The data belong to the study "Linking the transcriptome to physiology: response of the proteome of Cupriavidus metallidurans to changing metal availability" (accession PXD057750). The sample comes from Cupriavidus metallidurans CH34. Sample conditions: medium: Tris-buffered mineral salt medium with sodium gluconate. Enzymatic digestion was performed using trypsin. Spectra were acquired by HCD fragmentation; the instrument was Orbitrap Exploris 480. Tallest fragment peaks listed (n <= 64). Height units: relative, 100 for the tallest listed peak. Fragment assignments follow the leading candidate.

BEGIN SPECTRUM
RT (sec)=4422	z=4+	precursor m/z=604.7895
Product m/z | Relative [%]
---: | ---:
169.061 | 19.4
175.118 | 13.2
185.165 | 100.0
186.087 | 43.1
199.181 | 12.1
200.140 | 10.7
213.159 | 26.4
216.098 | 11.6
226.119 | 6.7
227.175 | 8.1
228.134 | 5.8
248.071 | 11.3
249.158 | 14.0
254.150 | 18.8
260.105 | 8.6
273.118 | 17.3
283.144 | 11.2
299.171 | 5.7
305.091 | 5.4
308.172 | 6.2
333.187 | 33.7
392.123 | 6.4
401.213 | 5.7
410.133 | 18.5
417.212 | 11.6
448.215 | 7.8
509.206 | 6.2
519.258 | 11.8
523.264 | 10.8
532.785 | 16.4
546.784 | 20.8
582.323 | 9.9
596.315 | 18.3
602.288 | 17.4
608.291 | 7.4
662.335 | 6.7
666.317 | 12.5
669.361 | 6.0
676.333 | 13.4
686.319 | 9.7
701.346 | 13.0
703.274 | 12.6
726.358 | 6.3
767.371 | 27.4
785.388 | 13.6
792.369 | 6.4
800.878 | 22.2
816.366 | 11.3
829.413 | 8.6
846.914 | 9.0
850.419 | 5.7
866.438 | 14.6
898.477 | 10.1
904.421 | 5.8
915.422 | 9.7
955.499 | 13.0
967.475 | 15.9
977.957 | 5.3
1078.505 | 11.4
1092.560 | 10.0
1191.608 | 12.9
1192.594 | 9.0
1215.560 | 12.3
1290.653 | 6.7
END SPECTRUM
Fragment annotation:
175.118  y(1)
333.187  y(3)
448.215  y(4)
519.258  y(5)
666.317  y(6)
767.371  y(7)
866.438  y(8)
967.475  y(9)
1290.653  y(12)
846.914  y(15)²⁺
904.421  y(16)²⁺
977.957  y(17)²⁺
186.087  b(2)
299.171  b(3)
216.098  y(4)-NH3²⁺
169.061  b(2)-NH3
Leading candidate: ANLYFDGK[Carbamidomethyl]C[Carbamidomethyl]VSHTVTFADGTR
Conf.: possible
Also possible: ANLYFDGKC[Carbamidomethyl]VSH[Carbamidomethyl]TVTFADGTR (unlikely)
These differ only in where the modification sits.
Neutral mass: 2415.129 Da